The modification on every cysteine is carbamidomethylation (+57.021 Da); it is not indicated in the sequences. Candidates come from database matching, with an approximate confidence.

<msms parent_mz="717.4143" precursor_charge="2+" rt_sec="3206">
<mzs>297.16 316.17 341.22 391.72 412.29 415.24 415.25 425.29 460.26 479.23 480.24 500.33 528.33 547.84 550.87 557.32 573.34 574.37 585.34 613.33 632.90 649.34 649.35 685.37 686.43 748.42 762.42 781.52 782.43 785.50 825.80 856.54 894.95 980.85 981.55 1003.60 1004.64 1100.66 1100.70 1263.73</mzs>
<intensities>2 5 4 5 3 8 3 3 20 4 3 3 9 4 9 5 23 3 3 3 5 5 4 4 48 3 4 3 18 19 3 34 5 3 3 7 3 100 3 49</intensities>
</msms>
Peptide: AVYPFAVILSPTR 0.99
Modified residues: none
Molecular formula: C69H108N16O17
Error: +4.3 ppm
Bond coverage: 8 of 12
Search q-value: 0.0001
Measured neutral mass: 1432.814 Da
Order taken from the database: A1-V2, S10-R13
Fragment annotation: b3-H2O 316.17 | int PFAV 415.24 | y4 460.26 | int PFAVI 528.33 | y5 573.34 | b6 649.34 | y6 686.43 | b7 748.42 | y7 785.50 | y8 856.54 | y9 1003.60 | y10 1100.66 | y11 1263.73

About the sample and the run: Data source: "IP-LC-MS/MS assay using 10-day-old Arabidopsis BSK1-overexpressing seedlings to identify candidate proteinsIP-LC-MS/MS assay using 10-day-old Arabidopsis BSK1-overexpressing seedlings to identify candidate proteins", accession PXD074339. Sample from Arabidopsis thaliana. Experimental condition: material: seedlings; time: 10 days; extract: anti-GFP immunoprecipitation. Digested with trypsin. Spectra were acquired by CID fragmentation; the instrument was timsTOF Pro.